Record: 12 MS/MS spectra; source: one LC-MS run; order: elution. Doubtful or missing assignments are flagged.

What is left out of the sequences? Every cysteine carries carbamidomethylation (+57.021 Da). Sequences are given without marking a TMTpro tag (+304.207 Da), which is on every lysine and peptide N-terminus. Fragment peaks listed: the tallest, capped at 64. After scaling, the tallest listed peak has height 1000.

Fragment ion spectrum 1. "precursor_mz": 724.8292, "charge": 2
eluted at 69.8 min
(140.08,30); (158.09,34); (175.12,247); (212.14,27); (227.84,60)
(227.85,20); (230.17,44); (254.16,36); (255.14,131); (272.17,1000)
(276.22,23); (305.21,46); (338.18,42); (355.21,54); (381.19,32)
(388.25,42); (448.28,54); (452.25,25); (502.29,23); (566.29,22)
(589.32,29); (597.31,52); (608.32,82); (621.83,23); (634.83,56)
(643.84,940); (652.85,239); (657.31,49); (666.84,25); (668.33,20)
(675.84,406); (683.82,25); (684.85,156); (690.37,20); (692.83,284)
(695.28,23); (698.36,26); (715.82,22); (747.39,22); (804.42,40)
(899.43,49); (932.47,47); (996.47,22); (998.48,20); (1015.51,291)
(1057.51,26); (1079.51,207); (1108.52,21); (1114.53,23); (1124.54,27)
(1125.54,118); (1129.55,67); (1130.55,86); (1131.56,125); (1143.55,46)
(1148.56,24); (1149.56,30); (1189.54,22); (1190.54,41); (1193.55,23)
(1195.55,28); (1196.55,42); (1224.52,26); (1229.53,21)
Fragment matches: 175.12 y1, 272.17 y2, 695.28 y6, 452.25 b1, 566.29 b2, 996.47 b7, 158.09 y1-17, 254.16 y2-18, 255.14 y2-17, 355.21 y3-98, 597.31 y6-98, 698.36 y7-98, 899.43 y9-98, 502.29 b2-64, 589.32 b3-64, 690.37 b4-64, 747.39 b5-64, 804.42 b6-64, 932.47 b7-64, 1079.51 b8-98, 675.84 p-98^2+, 692.83 p-64^2+, 715.82 p-18^2+, 305.21 whole tag
Candidate peptides: {"M[Oxidation]NSTGGQT[Phospho]PR": "99%"}

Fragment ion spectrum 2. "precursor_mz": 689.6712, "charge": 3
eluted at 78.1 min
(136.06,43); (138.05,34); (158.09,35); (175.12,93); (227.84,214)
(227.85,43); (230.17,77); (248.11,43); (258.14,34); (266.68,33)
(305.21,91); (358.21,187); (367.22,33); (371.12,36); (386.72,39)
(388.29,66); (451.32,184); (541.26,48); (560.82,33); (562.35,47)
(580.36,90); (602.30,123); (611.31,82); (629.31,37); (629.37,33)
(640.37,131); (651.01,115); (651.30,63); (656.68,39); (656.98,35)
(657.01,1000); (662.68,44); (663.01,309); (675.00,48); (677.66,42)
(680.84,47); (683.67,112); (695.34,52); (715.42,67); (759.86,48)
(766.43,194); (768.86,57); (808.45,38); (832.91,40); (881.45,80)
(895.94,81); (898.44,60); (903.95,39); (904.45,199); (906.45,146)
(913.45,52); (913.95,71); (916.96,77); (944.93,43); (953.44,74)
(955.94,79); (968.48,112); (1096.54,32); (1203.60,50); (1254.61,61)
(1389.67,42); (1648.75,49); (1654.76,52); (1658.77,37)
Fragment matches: 451.32 y1, 580.36 y2, 766.43 y4, 881.45 y5, 968.48 y6, 1096.54 y7, 1254.61 y9, 266.68 b2^2+, 651.30 b9^2+, 562.35 y2-18, 629.37 b3-17, 715.42 b4-98, 358.21 b4-98^2+, 386.72 b5-98^2+, 541.26 b7-18^2+, 1203.60 b9-98, 602.30 b9-98^2+, 1389.67 b11-98, 695.34 b11-98^2+, 759.86 b12-98^2+, 657.01 p-98^3+, 683.67 p-18^3+, 305.21 whole tag
Candidate peptides: {"ARNS[Phospho]GTQSDGEEK": "99%"}

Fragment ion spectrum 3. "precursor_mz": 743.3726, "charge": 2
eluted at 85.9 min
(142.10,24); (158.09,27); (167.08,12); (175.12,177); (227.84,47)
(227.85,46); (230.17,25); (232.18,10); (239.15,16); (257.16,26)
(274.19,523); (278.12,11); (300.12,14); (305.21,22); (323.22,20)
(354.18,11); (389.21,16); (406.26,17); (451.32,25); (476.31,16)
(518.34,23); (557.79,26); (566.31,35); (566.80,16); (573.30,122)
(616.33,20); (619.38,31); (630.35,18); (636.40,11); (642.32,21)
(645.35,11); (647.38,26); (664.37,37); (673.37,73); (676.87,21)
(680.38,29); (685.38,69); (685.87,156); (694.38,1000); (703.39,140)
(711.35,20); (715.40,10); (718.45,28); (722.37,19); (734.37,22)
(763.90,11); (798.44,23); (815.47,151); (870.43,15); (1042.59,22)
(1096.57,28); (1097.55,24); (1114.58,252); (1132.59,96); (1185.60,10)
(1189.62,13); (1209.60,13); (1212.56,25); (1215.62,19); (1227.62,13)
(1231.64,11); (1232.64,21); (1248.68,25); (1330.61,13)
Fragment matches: 175.12 y1, 274.19 y2, 389.21 y3, 573.30 y5, 518.34 b2, 647.38 b3, 1212.56 b8, 158.09 y1-17, 257.16 y2-17, 642.32 y6-98, 870.43 y8-98, 630.35 b3-17, 815.47 b5-98, 1114.58 b8-98, 557.79 b8-98^2+, 619.38 a3, 694.38 p-98^2+, 734.37 p-18^2+, 300.12 internal PSD, 305.21 whole tag
Candidate peptides: {"GREVS[Phospho]PSDVR": "99%"}

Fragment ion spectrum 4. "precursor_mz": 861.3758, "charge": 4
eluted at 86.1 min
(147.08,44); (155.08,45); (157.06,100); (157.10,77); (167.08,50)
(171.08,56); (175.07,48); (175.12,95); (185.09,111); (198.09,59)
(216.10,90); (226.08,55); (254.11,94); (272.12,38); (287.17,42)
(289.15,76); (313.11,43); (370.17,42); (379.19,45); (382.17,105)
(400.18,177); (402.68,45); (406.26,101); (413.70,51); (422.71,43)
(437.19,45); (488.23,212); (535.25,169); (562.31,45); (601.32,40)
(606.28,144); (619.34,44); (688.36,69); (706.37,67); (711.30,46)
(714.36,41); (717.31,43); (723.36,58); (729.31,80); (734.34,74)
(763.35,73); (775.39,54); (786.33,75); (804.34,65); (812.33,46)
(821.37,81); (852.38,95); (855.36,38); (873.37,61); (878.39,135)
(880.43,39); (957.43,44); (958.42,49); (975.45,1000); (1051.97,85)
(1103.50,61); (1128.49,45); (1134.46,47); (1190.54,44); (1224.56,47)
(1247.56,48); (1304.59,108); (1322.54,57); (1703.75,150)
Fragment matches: 175.12 y1, 535.25 y5, 606.28 y6, 734.34 y7, 821.37 y8, 878.39 y9, 975.45 y10, 488.23 y10^2+, 1103.50 y11, 1190.54 y12, 1247.56 y13, 1703.75 y18, 852.38 y18^2+, 1051.97 y22^2+, 406.26 b1, 717.31 b4, 804.34 b5, 402.68 y8-17^2+, 957.43 y10-18, 958.42 y10-17, 562.31 b3-98, 619.34 b4-98, 706.37 b5-98, 786.33 b5-18, 873.37 b6-18, 880.43 b7-98, 1134.46 b9-18, 1322.54 b11-18, 147.08 internal SS-28, 155.08 internal PG, 157.06 internal SS-18, 157.10 internal PS-28, 167.08 internal PS-18, 175.07 internal SS, 185.09 internal PS, 198.09 internal SQ-18, 216.10 internal SQ, 254.11 internal PSS-18, 272.12 internal PSS, 370.17 internal GSQP, 400.18 internal PSSQ
Candidate peptides: {"TS[Phospho]SGSSSSSSTPSSQPSSQGGSQPGSQAGSSER": "55%", "TSS[Phospho]GSSSSSSTPSSQPSSQGGSQPGSQAGSSER": "40%"}

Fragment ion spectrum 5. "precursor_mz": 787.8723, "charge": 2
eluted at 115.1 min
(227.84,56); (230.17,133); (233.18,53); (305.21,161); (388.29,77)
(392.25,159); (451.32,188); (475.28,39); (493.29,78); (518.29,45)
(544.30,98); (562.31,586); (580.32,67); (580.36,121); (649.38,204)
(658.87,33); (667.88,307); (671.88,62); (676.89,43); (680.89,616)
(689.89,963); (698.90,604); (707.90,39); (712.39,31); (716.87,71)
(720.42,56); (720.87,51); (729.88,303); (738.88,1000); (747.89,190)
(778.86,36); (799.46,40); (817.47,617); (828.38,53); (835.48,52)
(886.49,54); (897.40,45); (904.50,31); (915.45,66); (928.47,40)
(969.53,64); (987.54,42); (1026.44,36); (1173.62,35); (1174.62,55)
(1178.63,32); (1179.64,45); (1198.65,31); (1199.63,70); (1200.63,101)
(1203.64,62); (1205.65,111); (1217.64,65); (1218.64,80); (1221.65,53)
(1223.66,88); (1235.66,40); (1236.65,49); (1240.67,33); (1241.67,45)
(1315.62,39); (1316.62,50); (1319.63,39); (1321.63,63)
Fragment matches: 451.32 y1, 580.36 y2, 915.45 y5, 392.25 b1, 493.29 b2, 828.38 b5, 649.38 y3-98, 720.42 y4-98, 817.47 y5-98, 475.28 b2-18, 562.31 b3-98, 897.40 b6-98, 1026.44 b7-98, 738.88 p-98^2+, 778.86 p-18^2+, 305.21 whole tag
Candidate peptides: {"STS[Phospho]PAS[Phospho]EK": "95%"}

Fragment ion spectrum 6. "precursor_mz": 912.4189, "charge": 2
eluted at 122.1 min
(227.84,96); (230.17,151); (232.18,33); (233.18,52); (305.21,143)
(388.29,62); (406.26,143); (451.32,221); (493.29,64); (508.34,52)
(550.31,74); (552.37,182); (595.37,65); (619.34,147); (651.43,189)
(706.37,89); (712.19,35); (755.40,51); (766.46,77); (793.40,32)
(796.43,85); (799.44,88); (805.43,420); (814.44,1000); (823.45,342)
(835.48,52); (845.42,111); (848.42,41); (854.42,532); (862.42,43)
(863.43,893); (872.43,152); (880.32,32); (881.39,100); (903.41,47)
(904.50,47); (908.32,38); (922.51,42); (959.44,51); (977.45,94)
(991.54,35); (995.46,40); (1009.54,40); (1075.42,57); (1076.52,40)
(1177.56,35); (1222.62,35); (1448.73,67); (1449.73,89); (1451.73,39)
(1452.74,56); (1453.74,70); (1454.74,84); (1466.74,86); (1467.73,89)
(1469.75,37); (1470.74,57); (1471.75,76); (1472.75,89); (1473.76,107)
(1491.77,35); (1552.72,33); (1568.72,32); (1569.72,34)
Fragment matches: 451.32 y1, 552.37 y2, 651.43 y3, 766.46 y4, 406.26 b1, 493.29 b2, 550.31 b3, 835.48 y5-98, 922.51 y6-98, 1009.54 y7-98, 619.34 b4-98, 706.37 b5-98, 793.40 b6-98, 1075.42 b8-98, 863.43 p-98^2+, 903.41 p-18^2+, 305.21 whole tag
Candidate peptides: {"TSGS[Phospho]SSS[Phospho]DVTK": "95%"}

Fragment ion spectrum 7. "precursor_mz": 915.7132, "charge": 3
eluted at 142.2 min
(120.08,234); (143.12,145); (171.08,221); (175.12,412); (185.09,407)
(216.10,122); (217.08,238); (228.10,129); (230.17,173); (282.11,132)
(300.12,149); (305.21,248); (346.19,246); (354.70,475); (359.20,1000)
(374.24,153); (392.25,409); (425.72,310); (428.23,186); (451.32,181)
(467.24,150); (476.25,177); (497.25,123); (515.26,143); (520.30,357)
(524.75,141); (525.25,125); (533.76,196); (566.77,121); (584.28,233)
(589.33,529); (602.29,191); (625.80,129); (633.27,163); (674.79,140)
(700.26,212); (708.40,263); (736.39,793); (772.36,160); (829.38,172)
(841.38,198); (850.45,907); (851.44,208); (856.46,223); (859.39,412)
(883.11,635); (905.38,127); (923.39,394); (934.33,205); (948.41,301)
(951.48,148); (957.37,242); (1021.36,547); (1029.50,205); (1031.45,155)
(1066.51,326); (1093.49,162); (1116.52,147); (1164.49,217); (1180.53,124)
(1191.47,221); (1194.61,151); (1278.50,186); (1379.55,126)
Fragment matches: 175.12 y1, 359.20 y3, 700.26 y6, 934.33 y8, 1021.36 y9, 1191.47 y11, 1278.50 y12, 1379.55 y13, 392.25 b1, 520.30 b2, 948.41 b5, 1164.49 b7, 428.23 y4-98, 515.26 y5-98, 602.29 y6-98, 923.39 y9-98, 957.37 y9-64, 1093.49 y11-98, 1180.53 y12-98, 589.33 b3-98, 736.39 b4-98, 951.48 b6-98, 1031.45 b6-18, 1066.51 b7-98, 185.09 internal PS, 216.10 internal NT, 217.08 internal TD, 120.08 Imm-F, 305.21 whole tag
Candidate peptides: {"SQS[Phospho]FNTDTTTSGISSM[Oxidation]SSS[Phospho]PSR": "98%"}

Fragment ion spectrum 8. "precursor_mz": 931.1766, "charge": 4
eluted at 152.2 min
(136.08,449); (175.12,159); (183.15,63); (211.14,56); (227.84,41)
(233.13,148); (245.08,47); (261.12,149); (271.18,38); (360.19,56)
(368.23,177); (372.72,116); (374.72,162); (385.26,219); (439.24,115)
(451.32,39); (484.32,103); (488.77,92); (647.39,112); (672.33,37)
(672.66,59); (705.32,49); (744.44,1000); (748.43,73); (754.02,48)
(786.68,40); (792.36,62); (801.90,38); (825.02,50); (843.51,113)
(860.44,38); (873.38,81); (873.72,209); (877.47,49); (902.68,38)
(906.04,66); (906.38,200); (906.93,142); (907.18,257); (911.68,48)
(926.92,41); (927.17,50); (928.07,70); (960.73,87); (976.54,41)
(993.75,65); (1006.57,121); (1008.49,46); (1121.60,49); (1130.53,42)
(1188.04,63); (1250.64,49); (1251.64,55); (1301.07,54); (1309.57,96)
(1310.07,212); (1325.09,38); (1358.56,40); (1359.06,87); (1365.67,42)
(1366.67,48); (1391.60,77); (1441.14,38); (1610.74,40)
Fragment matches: 175.12 y1, 385.26 y3, 484.32 y4, 647.39 y5, 744.44 y6, 372.72 y6^2+, 843.51 y7, 1006.57 y8, 1121.60 y9, 1250.64 y10, 1365.67 y11, 748.43 b4, 374.72 b4^2+, 877.47 b5, 439.24 b5^2+, 976.54 b6, 488.77 b6^2+, 1358.56 b22^2+, 906.04 b22^3+, 271.18 y2-17, 368.23 y3-17, 860.44 b5-17, 1309.57 b22-98^2+, 926.92 p-17^4+, 183.15 internal PL-28, 211.14 internal PL, 233.13 internal PY-28, 245.08 internal DE, 261.12 internal PY, 360.19 internal YVP, 136.08 Imm-Y, 906.38 b22^3+ 13C, 927.17 p-17^4+ 13C, 1251.64 y10 13C, 1310.07 b22-98^2+ 13C, 1359.06 b22^2+ 13C, 1366.67 y11 13C
Candidate peptides: {"ARTDEVPAGGSRS[Phospho]EAEDEDDEDYVPYVPLR": "50%", "ARTDEVPAGGS[Phospho]RSEAEDEDDEDYVPYVPLR": "40%"}

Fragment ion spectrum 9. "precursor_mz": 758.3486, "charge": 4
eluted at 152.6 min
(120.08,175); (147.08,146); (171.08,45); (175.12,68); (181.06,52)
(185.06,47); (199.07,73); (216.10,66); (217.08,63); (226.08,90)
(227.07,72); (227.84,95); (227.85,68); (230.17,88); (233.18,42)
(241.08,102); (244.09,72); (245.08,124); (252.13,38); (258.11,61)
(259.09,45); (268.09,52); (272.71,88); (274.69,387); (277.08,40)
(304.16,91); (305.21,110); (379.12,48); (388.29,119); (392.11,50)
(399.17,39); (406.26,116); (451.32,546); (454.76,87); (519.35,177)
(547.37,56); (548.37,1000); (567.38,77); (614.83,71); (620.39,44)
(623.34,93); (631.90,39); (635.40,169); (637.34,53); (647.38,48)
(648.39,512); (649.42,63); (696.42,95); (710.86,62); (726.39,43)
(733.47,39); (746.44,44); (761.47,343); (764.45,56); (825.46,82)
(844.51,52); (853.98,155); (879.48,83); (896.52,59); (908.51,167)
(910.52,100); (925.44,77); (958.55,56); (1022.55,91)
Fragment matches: 451.32 y1, 548.37 y2, 274.69 y2^2+, 635.40 y3, 764.45 y4, 879.48 y5, 406.26 b1, 519.35 b2, 648.39 b3, 761.47 b4, 908.51 b5, 1022.55 b6, 746.44 y4-18, 844.51 b5-64, 958.55 b6-64, 620.39 a3, 733.47 a4, 199.07 internal ES-18, 216.10 internal NT, 217.08 internal ES, 227.07 internal ED-18, 244.09 internal DQ, 245.08 internal ED, 277.08 internal M[Oxidation]E, 392.11 internal M[Oxidation]ED, 305.21 whole tag
Candidate peptides: {"TIELM[Oxidation]NTS[Phospho]VM[Oxidation]EDQNEDESPK": "65%", "TIELM[Oxidation]NT[Phospho]SVM[Oxidation]EDQNEDESPK": "35%"}

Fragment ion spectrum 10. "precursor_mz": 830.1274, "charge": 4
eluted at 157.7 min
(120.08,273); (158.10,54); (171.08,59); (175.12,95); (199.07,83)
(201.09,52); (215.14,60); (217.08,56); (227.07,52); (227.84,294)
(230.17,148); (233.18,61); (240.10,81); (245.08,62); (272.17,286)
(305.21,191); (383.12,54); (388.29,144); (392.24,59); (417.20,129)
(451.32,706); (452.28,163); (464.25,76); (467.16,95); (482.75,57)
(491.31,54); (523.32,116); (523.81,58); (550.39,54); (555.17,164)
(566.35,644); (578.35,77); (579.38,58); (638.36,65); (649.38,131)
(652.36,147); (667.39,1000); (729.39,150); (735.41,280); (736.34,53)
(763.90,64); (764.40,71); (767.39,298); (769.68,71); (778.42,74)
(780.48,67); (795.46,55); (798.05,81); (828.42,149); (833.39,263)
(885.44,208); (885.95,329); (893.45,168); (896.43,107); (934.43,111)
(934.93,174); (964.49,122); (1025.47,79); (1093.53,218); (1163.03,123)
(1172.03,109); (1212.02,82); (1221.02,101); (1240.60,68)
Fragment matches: 451.32 y1, 566.35 y2, 667.39 y3, 780.48 y4, 452.28 b1, 523.32 b2, 652.36 b3, 767.39 b4, 896.43 b5, 1025.47 b6, 729.39 b7^2+, 934.43 b10^2+, 649.38 y3-18, 763.90 b8-98^2+, 828.42 b9-98^2+, 885.44 b10-98^2+, 199.07 internal TD-18, 201.09 internal AE, 215.14 internal IT, 217.08 internal TD, 227.07 internal ED-18, 245.08 internal ED, 120.08 Imm-F, 305.21 whole tag, 764.40 b8-98^2+ 13C, 885.95 b10-98^2+ 13C, 934.93 b10^2+ 13C
Candidate peptides: {"FAEDEEKS[Phospho]ENSS[Phospho]EDGDITDK": "55%", "FAEDEEKS[Phospho]ENS[Phospho]SEDGDITDK": "40%"}

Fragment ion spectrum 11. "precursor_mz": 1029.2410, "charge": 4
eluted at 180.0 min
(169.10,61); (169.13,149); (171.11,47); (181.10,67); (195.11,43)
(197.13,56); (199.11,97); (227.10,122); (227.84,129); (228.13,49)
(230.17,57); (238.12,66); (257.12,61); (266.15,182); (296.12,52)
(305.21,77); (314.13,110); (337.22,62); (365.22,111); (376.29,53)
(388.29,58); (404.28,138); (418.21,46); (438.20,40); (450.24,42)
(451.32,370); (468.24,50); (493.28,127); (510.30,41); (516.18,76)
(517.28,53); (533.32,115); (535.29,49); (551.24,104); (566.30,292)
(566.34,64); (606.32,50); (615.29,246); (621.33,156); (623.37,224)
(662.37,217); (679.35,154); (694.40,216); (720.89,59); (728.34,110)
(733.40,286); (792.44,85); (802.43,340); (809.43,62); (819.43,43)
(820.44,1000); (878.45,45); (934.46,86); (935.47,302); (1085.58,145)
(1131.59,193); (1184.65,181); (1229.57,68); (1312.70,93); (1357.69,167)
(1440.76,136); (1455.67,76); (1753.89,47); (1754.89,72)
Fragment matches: 451.32 y1, 566.34 y2, 623.37 y3, 694.40 y4, 809.43 y5, 1229.57 y9, 615.29 y9^2+, 1455.67 y11, 728.34 y11^2+, 404.28 b1, 533.32 b2, 662.37 b3, 733.40 b4, 820.44 b5, 1085.58 b8, 1184.65 b9, 1312.70 b10, 1440.76 b11, 1753.89 b14, 878.45 y6-98, 935.47 y7-98, 468.24 y7-98^2+, 1131.59 y9-98, 566.30 y9-98^2+, 1357.69 y11-98, 679.35 y11-98^2+, 802.43 b5-18, 376.29 a1, 792.44 a5, 169.10 internal PA, 169.13 internal PV-28, 171.11 internal AV, 181.10 internal PT-18, 195.11 internal PP, 197.13 internal PV, 199.11 internal PT, 227.10 internal PE, 228.13 internal VQ, 257.12 internal QQ, 266.15 internal PPA, 296.12 internal PTD-18, 314.13 internal PTD, 365.22 internal PPAV, 493.28 internal PPAVQ, 621.33 internal PPAVQQ, 305.21 whole tag, 1754.89 b14 13C
Candidate peptides: {"VEEASPPAVQQPTDPAS[Phospho]PTVATTPEPVGS[Phospho]DAGDK": "65%", "VEEASPPAVQQPTDPASPTVATT[Phospho]PEPVGS[Phospho]DAGDK": "15%", "VEEASPPAVQQPTDPASPT[Phospho]VATTPEPVGS[Phospho]DAGDK": "10%", "VEEASPPAVQQPTDPASPTVAT[Phospho]TPEPVGS[Phospho]DAGDK": "5%"}

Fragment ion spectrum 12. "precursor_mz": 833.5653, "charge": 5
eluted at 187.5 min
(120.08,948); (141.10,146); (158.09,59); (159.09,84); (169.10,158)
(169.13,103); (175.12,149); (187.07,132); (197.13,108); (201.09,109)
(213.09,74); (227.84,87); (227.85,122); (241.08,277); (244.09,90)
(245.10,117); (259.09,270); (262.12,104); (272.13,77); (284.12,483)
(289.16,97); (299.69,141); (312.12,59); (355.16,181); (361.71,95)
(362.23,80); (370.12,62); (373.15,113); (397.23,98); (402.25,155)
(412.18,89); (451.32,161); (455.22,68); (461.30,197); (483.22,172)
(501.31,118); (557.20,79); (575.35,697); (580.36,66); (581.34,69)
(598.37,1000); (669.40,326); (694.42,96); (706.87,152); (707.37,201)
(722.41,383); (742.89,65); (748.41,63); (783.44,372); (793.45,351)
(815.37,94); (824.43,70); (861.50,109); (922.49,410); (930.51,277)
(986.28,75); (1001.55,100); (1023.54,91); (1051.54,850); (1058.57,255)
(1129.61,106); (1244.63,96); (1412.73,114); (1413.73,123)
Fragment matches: 175.12 y1, 289.16 y2, 402.25 y3, 501.31 y4, 598.37 y5, 299.69 y5^2+, 669.40 y6, 783.44 y7, 930.51 y8, 1001.55 y9, 1058.57 y10, 1129.61 y11, 1244.63 y12, 1412.73 y14, 706.87 y14^2+, 362.23 b1, 461.30 b2, 575.35 b3, 722.41 b4, 793.45 b5, 922.49 b6, 1051.54 b7, 158.09 y1-17, 272.13 y2-17, 581.34 y5-17, 694.42 a4, 1023.54 a7, 141.10 internal AP-28, 169.10 internal AP, 169.13 internal PV-28, 187.07 internal GE, 197.13 internal PV, 201.09 internal AE, 241.08 internal EE-18, 244.09 internal DAG, 245.10 internal PM[Oxidation], 259.09 internal EE, 262.12 internal NF, 284.12 internal PAD, 355.16 internal APAD, 373.15 internal PM[Oxidation]Q, 412.18 internal PADAG, 483.22 internal PADAGA, 120.08 Imm-F, 707.37 y14^2+ 13C, 1413.73 y14 13C
Candidate peptides: {"GVNFAEEPM[Oxidation]QSDS[Phospho]EDGEEEEAAPADAGAFNAPVINR": "50%", "GVNFAEEPM[Oxidation]QS[Phospho]DSEDGEEEEAAPADAGAFNAPVINR": "50%"}

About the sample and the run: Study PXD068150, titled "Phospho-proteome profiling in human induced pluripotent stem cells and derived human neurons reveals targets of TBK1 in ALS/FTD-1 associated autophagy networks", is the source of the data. Material from Homo sapiens was analysed. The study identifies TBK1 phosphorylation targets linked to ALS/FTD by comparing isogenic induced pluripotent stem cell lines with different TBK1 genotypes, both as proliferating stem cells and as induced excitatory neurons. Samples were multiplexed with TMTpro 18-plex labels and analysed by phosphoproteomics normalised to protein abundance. Experimental condition: method: TMTpro 18-plex, Orbitrap HCD MS2. The protease here was trypsin. The fragments were produced by HCD.